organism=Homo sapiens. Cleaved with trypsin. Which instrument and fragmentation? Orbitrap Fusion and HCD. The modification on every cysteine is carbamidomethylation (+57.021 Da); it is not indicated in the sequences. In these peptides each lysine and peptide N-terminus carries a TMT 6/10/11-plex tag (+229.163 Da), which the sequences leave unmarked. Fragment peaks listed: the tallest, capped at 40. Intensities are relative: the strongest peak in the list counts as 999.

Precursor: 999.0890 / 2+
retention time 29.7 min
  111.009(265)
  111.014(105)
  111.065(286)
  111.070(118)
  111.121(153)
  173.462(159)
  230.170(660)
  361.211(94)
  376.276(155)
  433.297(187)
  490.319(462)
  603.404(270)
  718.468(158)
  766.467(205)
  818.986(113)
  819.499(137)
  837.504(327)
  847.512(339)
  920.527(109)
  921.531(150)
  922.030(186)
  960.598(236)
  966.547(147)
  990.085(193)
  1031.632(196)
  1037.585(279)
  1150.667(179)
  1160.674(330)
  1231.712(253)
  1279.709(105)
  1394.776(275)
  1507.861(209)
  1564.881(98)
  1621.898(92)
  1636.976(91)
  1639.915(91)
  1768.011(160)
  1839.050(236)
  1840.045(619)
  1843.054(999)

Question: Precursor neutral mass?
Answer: Using (m/z − 1.00728) × 2, the mass is 1996.163 Da.

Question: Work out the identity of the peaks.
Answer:
230.17 → cleaved tag
361.21 → b1
376.28 → y1
433.30 → y2
490.32 → y3
603.40 → y4
718.47 → b2
766.47 → y5
818.99 → y11^2
837.50 → y6
847.51 → b3
960.60 → b4
966.55 → y7
990.09 → precursor-H2O^2
1031.63 → b5
1037.59 → y8
1150.67 → y9
1160.67 → b6
1231.71 → b7
1279.71 → y10
1394.78 → b8
1507.86 → b9
1564.88 → b10
1621.90 → b11
1636.98 → y11

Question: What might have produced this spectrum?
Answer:
1. MKEIAEAYLGGK, confident, 99%

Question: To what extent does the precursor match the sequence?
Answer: The m/z calculates to 999.0891, so the error is -0.1 ppm.

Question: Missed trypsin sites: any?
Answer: 1, C-terminal to K2.